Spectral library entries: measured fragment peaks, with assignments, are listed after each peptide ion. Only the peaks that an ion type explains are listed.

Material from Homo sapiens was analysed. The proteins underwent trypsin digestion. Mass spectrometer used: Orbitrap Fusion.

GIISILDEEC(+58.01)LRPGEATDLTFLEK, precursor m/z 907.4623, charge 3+
120.081	12	immonium F
129.102	13	y1-H2O
143.118	33	a2
147.113	15	y1
171.112	30	b2
173.129	7	internal-IS-CO
201.087	16	internal-EA
201.124	14	internal-IS
229.118	8	internal-LD
258.145	12	y2-H2O
284.196	26	b3
353.219	62	b4-H2O
371.231	25	b4
389.239	9	y3
466.302	19	b5-H2O
536.305	11	y4
750.443	13	y6
795.430	14	y14 2+
875.935	13	y15 2+
940.466	30	y16 2+
1004.988	22	y17 2+
1005.491	42	y17 2+ isotope
1062.500	49	y18 2+
1063.001	73	y18 2+ isotope
1119.044	53	y19 2+
1119.545	100	y19 2+ isotope
1175.578	14	y20 2+
1176.075	35	y20 2+ isotope
1219.099	38	y21 2+
1219.595	74	y21 2+ isotope
1320.683	16	y12
Match probability: 99%

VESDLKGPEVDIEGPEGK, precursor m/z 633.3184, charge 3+
129.103	58	y1-H2O
147.113	4	y1
155.082	4	internal-GP
186.124	3	y2-H2O
201.124	100	a2
203.067	4	internal-SD
204.135	21	y2
227.104	6	internal-PE
229.119	53	b2
242.187	10	internal-LK
284.125	10	internal-GPE
314.100	5	internal-ESD-H2O
316.152	8	b3
332.111	8	internal-ESD
412.221	6	y4-H2O
413.170	4	b4-H2O
430.233	15	y4
444.248	5	internal-SDLK
445.195	3	internal-ESDL
469.243	5	y5-H2O
487.254	52	y5
576.287	3	b11-H2O 2+
585.289	5	b11 2+
598.289	13	y6-H2O
616.297	41	y6
677.851	20	y13 2+
678.351	22	y13 2+ isotope
729.382	26	b7
734.391	20	y14 2+
734.893	22	y14 2+ isotope
791.902	3	y15 2+
792.410	5	y15 2+ isotope
835.422	45	y16 2+
844.408	29	y8
890.939	10	y17-H2O 2+
891.441	12	y17-H2O 2+ isotope
899.942	13	y17 2+
900.445	20	y17 2+ isotope
943.475	12	y9
955.474	6	b9
1054.519	5	y10-H2O
1072.514	4	y10
1151.574	3	b11-H2O
1169.572	30	b11
1208.594	3	y12-H2O
1226.593	57	y12
1354.685	3	y13
Match probability: 99%

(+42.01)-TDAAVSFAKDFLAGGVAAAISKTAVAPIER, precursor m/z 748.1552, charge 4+
120.081	60	immonium F
175.120	20	y1
241.083	20	b2-H2O
330.130	75	b3
401.169	100	b4
514.302	44	y4
585.338	56	y5
684.409	53	y6
699.409	27	y14 2+
729.098	23	y22 3+
755.449	33	y7
777.464	28	y16 2+
805.970	91	y17 2+
841.490	64	y18 2+
841.988	75	y18 2+ isotope
856.498	87	y8
971.569	25	y20 2+
1048.499	76	b10
1071.624	54	y10
1184.702	27	y11
1195.569	67	b11
1255.730	26	y12
Match probability: 99%